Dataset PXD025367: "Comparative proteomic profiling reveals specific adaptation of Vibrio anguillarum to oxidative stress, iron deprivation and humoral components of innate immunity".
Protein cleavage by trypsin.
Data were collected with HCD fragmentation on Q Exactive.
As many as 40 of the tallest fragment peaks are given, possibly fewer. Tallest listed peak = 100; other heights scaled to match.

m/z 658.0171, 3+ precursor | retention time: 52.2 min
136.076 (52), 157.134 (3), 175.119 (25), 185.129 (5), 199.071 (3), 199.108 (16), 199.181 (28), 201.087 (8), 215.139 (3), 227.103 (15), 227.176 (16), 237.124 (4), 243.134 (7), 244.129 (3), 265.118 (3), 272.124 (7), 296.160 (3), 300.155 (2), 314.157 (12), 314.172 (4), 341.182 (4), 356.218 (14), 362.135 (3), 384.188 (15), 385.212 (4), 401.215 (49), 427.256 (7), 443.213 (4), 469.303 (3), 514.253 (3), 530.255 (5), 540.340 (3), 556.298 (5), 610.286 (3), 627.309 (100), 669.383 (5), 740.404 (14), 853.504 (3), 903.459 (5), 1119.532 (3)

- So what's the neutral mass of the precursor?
  1971.029 Da [(m/z − 1.00728) × 3].

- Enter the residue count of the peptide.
  A total of 17 residues.

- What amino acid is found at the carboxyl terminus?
  R, that is, arginine.

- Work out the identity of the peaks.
  Y immonium 136.076; int. LA-CO 157.134; y1 175.119; int. LA 185.129; int. PE-CO 199.108; a2 199.181; int. AE 201.087; int. IE-CO 215.139; int. PE 227.103; b2 227.176; int. TY-CO 237.124; int. IE 243.134; int. TY 265.118; int. AEA 272.124; int. ELA-H2O 296.160; int. ALD 300.155; y5(2+) 314.157; int. ELA 314.172; b3 356.218; y3-NH3 384.188; y3 401.215; int. IELA 427.256; int. ELAE 443.213; b4 469.303; y4 530.255; b5 540.340; y5-NH3 610.286; y5 627.309; b6 669.383; b8 853.504; y7 903.459; y9 1119.532

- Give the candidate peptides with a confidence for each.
  IIELAEALDTYIPEPER
Assignment confidence: 99%

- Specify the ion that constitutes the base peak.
  The annotation at m/z 627.309 is y5, which stands for the last 5 residues (PEPER), charge 1+.

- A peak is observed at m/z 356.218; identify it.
  m/z 356.218 = b3; the first 3 residues (IIE), charge 1+.

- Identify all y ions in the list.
  y1, y3, y4, y5, y7 and y9.